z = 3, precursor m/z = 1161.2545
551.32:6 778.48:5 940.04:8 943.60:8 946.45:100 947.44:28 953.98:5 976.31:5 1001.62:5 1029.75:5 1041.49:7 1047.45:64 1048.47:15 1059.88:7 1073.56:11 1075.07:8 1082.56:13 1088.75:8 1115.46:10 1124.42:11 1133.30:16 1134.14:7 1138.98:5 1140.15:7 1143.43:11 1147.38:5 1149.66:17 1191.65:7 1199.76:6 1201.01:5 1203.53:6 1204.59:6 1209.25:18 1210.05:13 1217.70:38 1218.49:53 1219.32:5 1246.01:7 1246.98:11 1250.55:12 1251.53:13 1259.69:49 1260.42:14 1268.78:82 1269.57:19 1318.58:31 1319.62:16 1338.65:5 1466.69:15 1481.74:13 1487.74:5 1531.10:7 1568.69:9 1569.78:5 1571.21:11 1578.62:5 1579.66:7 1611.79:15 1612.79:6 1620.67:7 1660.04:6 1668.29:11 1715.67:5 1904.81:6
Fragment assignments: 551.32 -> y4 | 778.48 -> y6 +QV | 946.45 -> y8 +PA | 1047.45 -> y9 +T | 1217.70 -> y11 +GL | 1318.58 -> y12 +T | 1481.74 -> y13 +Y | 1568.69 -> y14 +S | 1715.67 -> y15 +F | 1620.67 -> y29++ | 1149.66 -> b10 | 1250.55 -> b11 +T | 1578.62 -> b14 +SQI | 1082.56 -> b19++ | 1133.30 -> b20++ +T | 1218.49 -> b22++ +GL | 1268.78 -> b23++ +T | 1466.69 -> b27++ | 1668.29 -> b30++ +QYL | 1143.43 -> y10-NH3 | 1199.76 -> y11-H2O | 943.60 -> y17-H2O++ | 1209.25 -> b22-H2O++ | 1259.69 -> b23-H2O++ | 1124.42 -> b20-NH3++ or b20-H2O++ | 1611.79 -> b29++ or y29-H2O++ | 947.44 -> y8 M+1 | 1048.47 -> y9 M+1 | 1569.78 -> y14 M+1
Top candidate: LQTPGSWEHITSQIGMFSYTGLTPAQVQYLK
Confidence: secure
PTMs: none
Calculated monoisotopic mass: 3480.7388 Da
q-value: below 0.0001
Protein match: Aspartate aminotransferase, cytoplasmic (BEMITA_LOCUS7730, A0A9P0AA42)
Taxon: Bemisia tabaci

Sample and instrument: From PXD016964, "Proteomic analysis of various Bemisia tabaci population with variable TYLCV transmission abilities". The origin of the sample is Bemisia tabaci. Whole-body proteomes of nine laboratory-reared whitefly populations from two cryptic species (MEAM1 and MED) differing in their ability to transmit Tomato yellow leaf curl virus were compared. The aim was to find insect and bacterial symbiont proteins associated with efficient virus transmission, with three biological and three technical replicates per population. Conditions of this sample: material: whole adult insects; medium: cotton seedlings. For digestion, trypsin was used. Analysis was carried out on LTQ Orbitrap Velos. Fragment tolerance: 0.5 m/z.